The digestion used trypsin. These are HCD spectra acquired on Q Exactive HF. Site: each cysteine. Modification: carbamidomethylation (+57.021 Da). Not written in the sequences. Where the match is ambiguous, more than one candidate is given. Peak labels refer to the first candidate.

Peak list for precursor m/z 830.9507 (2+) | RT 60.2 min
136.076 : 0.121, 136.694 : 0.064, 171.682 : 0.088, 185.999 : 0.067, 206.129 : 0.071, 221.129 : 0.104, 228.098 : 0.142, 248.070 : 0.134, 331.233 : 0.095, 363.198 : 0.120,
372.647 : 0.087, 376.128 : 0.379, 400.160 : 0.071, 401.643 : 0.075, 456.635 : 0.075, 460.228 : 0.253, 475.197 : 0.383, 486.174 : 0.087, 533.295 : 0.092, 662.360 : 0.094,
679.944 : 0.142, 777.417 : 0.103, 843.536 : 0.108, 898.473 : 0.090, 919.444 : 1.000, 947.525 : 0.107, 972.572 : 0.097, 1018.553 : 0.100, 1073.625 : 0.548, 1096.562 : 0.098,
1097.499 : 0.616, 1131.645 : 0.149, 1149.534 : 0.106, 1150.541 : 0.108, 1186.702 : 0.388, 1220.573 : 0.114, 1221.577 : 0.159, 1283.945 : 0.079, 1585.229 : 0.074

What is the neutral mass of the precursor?
That works out to 1659.887 Da: (m/z − 1.00728) × 2.

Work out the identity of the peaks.
y3 +LAK 331.233; y8 843.536; y9 +E 972.572; y10 +T 1073.625; y11 +L 1186.702; b2 +SC 248.070; b3 +Q 376.128; b4 +V 475.197

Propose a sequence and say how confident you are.
1. SCQVLTEVIQTALAK (very high, 99%)
Probable co-eluting peptide: GSTLNFGDYALQATEPCWITSR (3+), giving y3 363.198; y5 662.360; y7 919.444; y9 1149.534; y10 1220.573